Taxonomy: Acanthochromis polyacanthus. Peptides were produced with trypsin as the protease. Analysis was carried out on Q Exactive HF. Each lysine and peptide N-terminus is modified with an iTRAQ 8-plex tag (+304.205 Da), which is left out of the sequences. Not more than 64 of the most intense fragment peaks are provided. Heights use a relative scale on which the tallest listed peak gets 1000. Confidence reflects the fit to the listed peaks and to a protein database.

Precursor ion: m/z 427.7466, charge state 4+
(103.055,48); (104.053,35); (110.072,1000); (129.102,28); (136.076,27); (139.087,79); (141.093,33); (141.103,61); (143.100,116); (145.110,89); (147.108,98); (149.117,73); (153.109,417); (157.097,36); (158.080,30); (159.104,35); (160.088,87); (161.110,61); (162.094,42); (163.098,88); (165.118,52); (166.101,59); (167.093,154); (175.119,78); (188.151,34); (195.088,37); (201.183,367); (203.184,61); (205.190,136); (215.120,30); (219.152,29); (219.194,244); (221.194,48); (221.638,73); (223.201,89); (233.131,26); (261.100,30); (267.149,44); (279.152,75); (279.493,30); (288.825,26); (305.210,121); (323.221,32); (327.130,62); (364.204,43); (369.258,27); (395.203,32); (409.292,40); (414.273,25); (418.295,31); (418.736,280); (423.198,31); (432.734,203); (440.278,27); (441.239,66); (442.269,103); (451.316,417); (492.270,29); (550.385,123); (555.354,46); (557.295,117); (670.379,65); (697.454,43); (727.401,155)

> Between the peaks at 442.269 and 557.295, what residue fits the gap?
Difference 115.026, in line with aspartate (D) (residue mass 115.027).

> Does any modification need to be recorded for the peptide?
Modifications to report: none.

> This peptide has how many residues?
It has 9 residues.

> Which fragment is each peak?
ion	m/z
imm(H)	110.072
b1²⁺	221.638
b2²⁺	279.152
b5³⁺	288.825
tag ion	305.210
b4²⁺	364.204
a1	414.273
int(DLGH)	423.198
b5²⁺	432.734
b1	442.269
y1	451.316
y2	550.385
b2	557.295
b3	670.379
y3	697.454
b4	727.401

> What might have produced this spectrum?
HDLGHFFVK
Assignment confidence: probable
Other possibilities: none

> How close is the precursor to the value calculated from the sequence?
The calculated m/z comes out at 427.7502, for an error of -8.5 ppm.